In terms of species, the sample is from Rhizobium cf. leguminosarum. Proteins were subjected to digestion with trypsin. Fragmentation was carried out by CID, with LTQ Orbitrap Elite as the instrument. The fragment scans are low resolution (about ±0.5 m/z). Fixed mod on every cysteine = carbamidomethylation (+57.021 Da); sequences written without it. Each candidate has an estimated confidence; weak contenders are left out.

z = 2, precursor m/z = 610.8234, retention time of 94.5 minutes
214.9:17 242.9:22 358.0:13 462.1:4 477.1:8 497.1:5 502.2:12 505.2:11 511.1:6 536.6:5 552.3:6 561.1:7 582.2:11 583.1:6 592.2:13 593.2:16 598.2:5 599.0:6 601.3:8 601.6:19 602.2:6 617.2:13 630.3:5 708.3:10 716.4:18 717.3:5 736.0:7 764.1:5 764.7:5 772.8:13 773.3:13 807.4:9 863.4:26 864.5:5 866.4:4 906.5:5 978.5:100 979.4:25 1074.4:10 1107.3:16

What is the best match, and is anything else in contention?
IEDFVDELLK (confidence 0.99)

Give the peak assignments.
{"214.9": "a2", "242.9": "b2", "358.0": "b3", "477.1": "a4", "502.2": "y4", "505.2": "b4", "601.6": "prec-H2O^2+", "617.2": "y5", "716.4": "y6", "717.3": "y6 13C", "863.4": "y7", "864.5": "y7 13C", "978.5": "y8", "979.4": "y8 13C", "1074.4": "b9", "1107.3": "y9"}